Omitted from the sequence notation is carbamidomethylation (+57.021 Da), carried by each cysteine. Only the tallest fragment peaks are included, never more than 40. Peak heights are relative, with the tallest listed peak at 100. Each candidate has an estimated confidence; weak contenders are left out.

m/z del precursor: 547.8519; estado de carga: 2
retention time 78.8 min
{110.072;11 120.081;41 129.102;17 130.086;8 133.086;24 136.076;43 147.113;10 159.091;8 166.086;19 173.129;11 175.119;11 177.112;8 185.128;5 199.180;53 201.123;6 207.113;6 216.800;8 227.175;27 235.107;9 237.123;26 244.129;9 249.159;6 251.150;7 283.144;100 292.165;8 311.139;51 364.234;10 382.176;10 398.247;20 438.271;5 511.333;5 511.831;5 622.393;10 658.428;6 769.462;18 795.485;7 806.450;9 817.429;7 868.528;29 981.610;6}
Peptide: ILVFALYKK (confidence 99%)
Formula: C56H91N11O11
Theoretical neutral mass: 1093.6900 Da
Backbone bonds with an ion: 6 of 8
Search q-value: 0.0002
Source protein: RNA helicase (A0A0F7SV88)
Precursor neutral mass: 1093.689 Da
Residues whose order the peaks leave open: A5-L6, Y7-K8
Fragment assignments: 120.081 is imm(F), 129.102 is y1-H2O, 130.086 is y1-NH3, 136.076 is imm(Y), 147.113 is y1, 199.180 is a2, 227.175 is b2, 438.271 is y3, 622.393 is y5, 769.462 is y6, 868.528 is y7, 981.610 is y8

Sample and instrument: The origin of the sample is Phaffia rhodozyma. The sample: strain: CBS 6938; genotype: wild type; material: cells; time: 12 h culture; extract: K-ε-GG ubiquitin remnant peptide enrichment. The peptides come from proteins digested with trypsin. MS instrument: Q Exactive HF-X | fragmentation: HCD.